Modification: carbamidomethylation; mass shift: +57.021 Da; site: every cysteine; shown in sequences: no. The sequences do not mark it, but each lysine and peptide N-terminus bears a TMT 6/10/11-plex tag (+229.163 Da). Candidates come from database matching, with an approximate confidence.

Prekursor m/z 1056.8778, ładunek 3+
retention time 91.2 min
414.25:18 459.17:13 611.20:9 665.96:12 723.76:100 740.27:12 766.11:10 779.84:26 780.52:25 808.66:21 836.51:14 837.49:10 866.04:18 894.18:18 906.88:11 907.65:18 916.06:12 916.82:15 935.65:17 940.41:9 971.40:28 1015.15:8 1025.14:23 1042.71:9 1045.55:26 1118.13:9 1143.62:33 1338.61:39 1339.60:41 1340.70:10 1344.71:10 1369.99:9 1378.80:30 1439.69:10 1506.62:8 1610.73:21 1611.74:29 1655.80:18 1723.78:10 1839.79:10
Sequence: AIPLVLVSGNHDIGNTPTAETVEEFCR [99%]
Modified residues: only the fixed ones; Formula: C135[13C]4H223N36[15N]O45S; Theoretical neutral mass: 3167.6124 Da; Error: -0.3 ppm; Share of listed intensity explained: 55%; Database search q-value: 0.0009; Order taken from the database: A1-I2, P3-L6, S8-G9, N10-H11, P17-T18, A19-E20, T21-V22, E24-R27
Fragment ions:
414.25:18[b2] 459.17:13[n/a] 611.20:9[y4] 665.96:12[b11^2+] 723.76:100[b12^2+] 740.27:12[y5] 766.11:10[n/a] 779.84:26[b13^2+] 780.52:25[n/a] 808.66:21[b14^2+] 836.51:14[b6] 837.49:10[n/a] 866.04:18[n/a] 894.18:18[n/a] 906.88:11[n/a] 907.65:18[a7 or b16-NH3^2+] 916.06:12[b16^2+] 916.82:15[n/a] 935.65:17[b7] 940.41:9[y7] 971.40:28[n/a] 1015.15:8[b18^2+] 1025.14:23[n/a] 1042.71:9[n/a] 1045.55:26[y18^2+] 1118.13:9[n/a] 1143.62:33[n/a] 1338.61:39[y11] 1339.60:41[y11 13C] 1340.70:10[n/a] 1344.71:10[n/a] 1369.99:9[n/a] 1378.80:30[n/a] 1439.69:10[y12] 1506.62:8[n/a] 1610.73:21[y14] 1611.74:29[n/a] 1655.80:18[n/a] 1723.78:10[y15] 1839.79:10[n/a]

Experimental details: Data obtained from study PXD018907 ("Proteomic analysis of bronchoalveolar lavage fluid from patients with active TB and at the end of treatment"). Species of origin: Homo sapiens. Sample conditions: material: bronchoalveolar lavage fluid supernatant; mixed groups: active TB pretreatment and end of treatment in one TMT set; extract: albumin and IgG depleted, C18 StageTip fractionated peptides; fraction: fraction 5. The enzyme used for digestion was trypsin. The instrument in this experiment was Orbitrap Fusion Lumos; ions were fragmented by CID. Fragments were measured at unit resolution, so match them within 0.5 m/z.